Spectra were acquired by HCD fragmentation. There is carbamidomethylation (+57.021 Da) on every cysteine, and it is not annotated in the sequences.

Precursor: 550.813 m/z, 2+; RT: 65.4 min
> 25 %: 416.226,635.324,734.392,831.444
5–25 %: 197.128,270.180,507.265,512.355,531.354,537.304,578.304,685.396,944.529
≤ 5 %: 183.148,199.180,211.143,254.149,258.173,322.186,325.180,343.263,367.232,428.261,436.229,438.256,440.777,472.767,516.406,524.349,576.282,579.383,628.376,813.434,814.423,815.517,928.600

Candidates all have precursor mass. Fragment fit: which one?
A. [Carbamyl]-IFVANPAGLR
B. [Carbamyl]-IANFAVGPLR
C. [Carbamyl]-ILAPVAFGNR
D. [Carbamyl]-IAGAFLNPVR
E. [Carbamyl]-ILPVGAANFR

Option E.

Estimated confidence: almost certain, 99%
Ions assigned: 831.444 = y8, 635.324 = y6, 416.226 = y8 2+, 734.392 = y7, 197.128 = internal-PV, 270.180 = b2, 507.265 = y4, 578.304 = y5, 944.529 = y9, 254.149 = internal-PVG, 472.767 = y9 2+, 814.423 = y8-NH3, 436.229 = y3, 211.143 = internal-LP, 183.148 = internal-LP-CO, 322.186 = y2, 367.232 = b3